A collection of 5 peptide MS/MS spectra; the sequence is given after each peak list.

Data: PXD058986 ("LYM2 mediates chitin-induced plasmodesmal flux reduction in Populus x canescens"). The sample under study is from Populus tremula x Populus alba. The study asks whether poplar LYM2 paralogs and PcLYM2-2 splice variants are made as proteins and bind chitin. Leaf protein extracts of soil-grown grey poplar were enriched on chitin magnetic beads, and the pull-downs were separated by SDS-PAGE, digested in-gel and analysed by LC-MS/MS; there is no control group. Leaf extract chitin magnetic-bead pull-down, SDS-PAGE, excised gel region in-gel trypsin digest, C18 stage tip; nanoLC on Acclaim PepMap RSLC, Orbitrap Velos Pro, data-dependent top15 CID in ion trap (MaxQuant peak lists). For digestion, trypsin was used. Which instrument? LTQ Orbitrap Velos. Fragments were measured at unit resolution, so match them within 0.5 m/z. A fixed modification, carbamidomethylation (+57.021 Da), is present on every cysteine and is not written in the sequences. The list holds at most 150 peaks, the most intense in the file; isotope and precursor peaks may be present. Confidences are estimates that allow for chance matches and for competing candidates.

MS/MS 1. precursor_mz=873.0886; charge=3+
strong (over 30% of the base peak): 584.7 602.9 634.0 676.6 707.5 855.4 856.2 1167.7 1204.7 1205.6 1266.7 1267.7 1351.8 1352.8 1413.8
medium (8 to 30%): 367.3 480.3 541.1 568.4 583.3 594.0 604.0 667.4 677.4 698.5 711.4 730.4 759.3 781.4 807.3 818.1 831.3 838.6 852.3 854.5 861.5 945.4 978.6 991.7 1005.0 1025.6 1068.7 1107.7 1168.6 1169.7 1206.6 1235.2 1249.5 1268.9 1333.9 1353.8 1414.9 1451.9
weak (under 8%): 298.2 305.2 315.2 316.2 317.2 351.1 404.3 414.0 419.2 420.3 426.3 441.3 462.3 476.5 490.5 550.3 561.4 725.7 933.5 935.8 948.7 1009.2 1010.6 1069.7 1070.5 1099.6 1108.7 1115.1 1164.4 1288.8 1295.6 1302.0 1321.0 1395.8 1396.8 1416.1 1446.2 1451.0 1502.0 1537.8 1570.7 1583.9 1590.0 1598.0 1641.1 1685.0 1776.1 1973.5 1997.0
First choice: LQSFTFESQVVFPEFTFYDGTK 99%
Share of listed intensity explained: 56%
Cleavages seen: 11 of 21
Residues the ladder does not order: L1-F4, T5-Q9, F15-T16, G20-K22
Fragment assignments: 305.2 (y3), 420.3 (y4), 583.3 (y5), 730.4 (y6), 978.6 (y8), 1107.7 (y9), 1204.7 (y10), 602.9 (y10^2), 1351.8 (y11), 676.6 (y11^2), 476.5 (b4), 1068.7 (b9), 1167.7 (b10), 1266.7 (b11), 634.0 (b11^2), 1413.8 (b12), 707.5 (b12^2), 1099.6 (b18^2), 1395.8 (b12-H2O), 1396.8 (b12-NH3), 698.5 (b12-H2O^2), 1009.2 (b17-H2O^2), 1069.7 (b9 iso1), 1108.7 (y9 iso1), 1168.6 (b10 iso1), 1205.6 (y10 iso1), 1267.7 (b11 iso1), 1352.8 (y11 iso1), 1414.9 (b12 iso1)

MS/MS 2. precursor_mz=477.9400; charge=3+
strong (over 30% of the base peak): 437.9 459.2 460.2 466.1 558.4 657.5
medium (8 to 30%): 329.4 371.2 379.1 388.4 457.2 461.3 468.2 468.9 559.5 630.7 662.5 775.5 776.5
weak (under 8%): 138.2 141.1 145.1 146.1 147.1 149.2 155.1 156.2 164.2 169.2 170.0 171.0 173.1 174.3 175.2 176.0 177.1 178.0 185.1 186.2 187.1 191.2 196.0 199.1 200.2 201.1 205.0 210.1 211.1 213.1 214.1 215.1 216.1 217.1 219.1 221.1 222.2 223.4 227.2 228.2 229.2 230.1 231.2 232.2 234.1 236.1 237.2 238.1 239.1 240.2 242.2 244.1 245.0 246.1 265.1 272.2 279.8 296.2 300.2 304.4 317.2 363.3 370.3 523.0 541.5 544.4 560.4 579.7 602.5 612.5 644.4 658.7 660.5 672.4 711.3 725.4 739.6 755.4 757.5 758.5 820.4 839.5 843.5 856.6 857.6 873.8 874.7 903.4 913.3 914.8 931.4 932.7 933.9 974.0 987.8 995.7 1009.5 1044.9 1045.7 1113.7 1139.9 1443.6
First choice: ATSEATTLVGLLQK 99%
Share of listed intensity explained: 69%
Cleavages seen: 7 of 13
Residues the ladder does not order: A1-T2, S3-A5, L12-K14
Fragment assignments: 388.4 (y3), 558.4 (y5), 279.8 (y5^2), 657.5 (y6), 329.4 (y6^2), 630.7 (y12^2), 460.2 (b5), 662.5 (b7), 775.5 (b8), 874.7 (b9), 437.9 (b9^2), 466.1 (b10^2), 370.3 (y3-H2O), 371.2 (b4-H2O), 644.4 (b7-H2O), 757.5 (b8-H2O), 379.1 (b8-H2O^2), 457.2 (b10-H2O^2), 461.3 (b5 iso1), 559.5 (y5 iso1), 658.7 (y6 iso1), 776.5 (b8 iso1)

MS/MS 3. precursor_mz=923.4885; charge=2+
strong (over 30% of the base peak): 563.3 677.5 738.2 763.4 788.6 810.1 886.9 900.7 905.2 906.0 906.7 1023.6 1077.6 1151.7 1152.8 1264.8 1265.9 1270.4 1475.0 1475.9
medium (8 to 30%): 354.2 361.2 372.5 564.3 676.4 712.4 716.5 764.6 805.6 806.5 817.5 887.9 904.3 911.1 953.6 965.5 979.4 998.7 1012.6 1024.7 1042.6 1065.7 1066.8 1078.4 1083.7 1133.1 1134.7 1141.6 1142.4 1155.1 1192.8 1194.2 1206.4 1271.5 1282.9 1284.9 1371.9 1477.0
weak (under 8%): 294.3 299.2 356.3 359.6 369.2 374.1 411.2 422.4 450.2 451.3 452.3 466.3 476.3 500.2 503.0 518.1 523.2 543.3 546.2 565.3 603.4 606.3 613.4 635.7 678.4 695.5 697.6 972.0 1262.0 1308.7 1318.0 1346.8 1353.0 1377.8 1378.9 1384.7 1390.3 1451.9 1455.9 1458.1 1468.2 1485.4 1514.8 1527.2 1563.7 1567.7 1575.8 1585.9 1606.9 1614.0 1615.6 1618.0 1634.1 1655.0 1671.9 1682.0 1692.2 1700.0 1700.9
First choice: AAAGTPLIQFLSLSDGER 99%
Share of listed intensity explained: 45%
Cleavages seen: 12 of 17
Residues the ladder does not order: A1-G4, F10-L11, G16-E17
Fragment assignments: 361.2 (y3), 476.3 (y4), 563.3 (y5), 676.4 (y6), 763.4 (y7), 1023.6 (y9), 1151.7 (y10), 1264.8 (y11), 1377.8 (y12), 1475.0 (y13), 738.2 (y13^2), 1575.8 (y14), 788.6 (y14^2), 372.5 (b5), 695.5 (b8), 1083.7 (b11), 1671.9 (b17), 354.2 (b5-H2O), 451.3 (b6-H2O), 677.5 (b8-H2O), 805.6 (b9-H2O), 806.5 (b9-NH3), 953.6 (b10-NH3), 1065.7 (b11-H2O), 1655.0 (b17-NH3), 678.4 (b8-H2O iso1), 764.6 (y7 iso1), 1024.7 (y9 iso1), 1066.8 (b11-H2O iso1), 1152.8 (y10 iso1), 1265.9 (y11 iso1), 1378.9 (y12 iso1), 1475.9 (y13 iso1)

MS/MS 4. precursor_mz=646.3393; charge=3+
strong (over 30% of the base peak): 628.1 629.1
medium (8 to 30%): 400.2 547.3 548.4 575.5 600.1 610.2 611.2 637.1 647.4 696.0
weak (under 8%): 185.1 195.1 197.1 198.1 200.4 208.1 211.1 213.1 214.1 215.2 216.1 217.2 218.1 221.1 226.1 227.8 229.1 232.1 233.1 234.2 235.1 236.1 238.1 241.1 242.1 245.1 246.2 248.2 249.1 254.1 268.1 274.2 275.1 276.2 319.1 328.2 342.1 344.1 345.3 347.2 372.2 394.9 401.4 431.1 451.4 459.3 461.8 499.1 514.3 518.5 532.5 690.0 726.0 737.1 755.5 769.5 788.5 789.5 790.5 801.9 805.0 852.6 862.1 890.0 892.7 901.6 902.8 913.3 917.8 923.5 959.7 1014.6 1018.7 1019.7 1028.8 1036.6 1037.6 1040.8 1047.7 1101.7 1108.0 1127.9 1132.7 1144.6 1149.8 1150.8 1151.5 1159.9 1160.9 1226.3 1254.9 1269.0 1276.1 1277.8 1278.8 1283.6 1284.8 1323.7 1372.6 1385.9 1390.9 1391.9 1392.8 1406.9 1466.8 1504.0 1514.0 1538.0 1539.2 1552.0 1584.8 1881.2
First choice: LTEEYSEALLQIFPQR 90%
Share of listed intensity explained: 29%
Cleavages seen: 7 of 15
Residues the ladder does not order: L1-E7, P14-R16
Fragment assignments: 400.2 (y3), 547.3 (y4), 274.2 (y4^2), 788.5 (y6), 394.9 (y6^2), 451.4 (y7^2), 852.6 (b7), 923.5 (b8), 1036.6 (b9), 575.5 (b10^2), 1277.8 (b11), 1390.9 (b12), 696.0 (b12^2), 769.5 (b13^2), 548.4 (y4 iso1), 789.5 (y6 iso1), 1037.6 (b9 iso1), 1278.8 (b11 iso1), 1391.9 (b12 iso1)

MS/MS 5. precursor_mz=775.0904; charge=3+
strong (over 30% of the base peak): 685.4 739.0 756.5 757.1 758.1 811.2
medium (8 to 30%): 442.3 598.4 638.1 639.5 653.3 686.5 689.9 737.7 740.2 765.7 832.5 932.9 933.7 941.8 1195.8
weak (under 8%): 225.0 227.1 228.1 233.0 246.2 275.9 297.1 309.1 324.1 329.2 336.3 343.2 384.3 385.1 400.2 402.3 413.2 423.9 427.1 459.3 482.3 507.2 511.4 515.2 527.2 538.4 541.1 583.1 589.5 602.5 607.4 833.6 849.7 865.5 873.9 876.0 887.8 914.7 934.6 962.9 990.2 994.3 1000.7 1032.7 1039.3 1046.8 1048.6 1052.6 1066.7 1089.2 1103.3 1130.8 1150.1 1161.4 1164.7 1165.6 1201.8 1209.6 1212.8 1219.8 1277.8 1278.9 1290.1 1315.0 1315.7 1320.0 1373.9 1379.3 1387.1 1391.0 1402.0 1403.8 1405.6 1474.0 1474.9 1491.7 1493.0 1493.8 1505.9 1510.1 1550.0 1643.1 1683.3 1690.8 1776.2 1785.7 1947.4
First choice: VENVGPGPVSEVLLTFPEIQAK 90%
Share of listed intensity explained: 32%
Cleavages seen: 10 of 21
Residues the ladder does not order: V1-N3, G5-G7, P8-V9, S10-V12, L14-T15, P17-E18, I19-A21
Fragment assignments: 459.3 (y4), 685.4 (y6), 832.5 (y7), 1046.8 (y9), 941.8 (y18^2), 343.2 (b3), 442.3 (b4), 653.3 (b7), 849.7 (b9), 1164.7 (b12), 583.1 (b12^2), 1277.8 (b13), 639.5 (b13^2), 1089.2 (b21^2), 482.3 (b5-NH3), 811.2 (b16-H2O^2), 737.7 (b15-H2O^2 or y13^2), 932.9 (y18-H2O^2 or b18^2), 686.5 (y6 iso1), 833.6 (y7 iso1), 1165.6 (b12 iso1), 1278.9 (b13 iso1)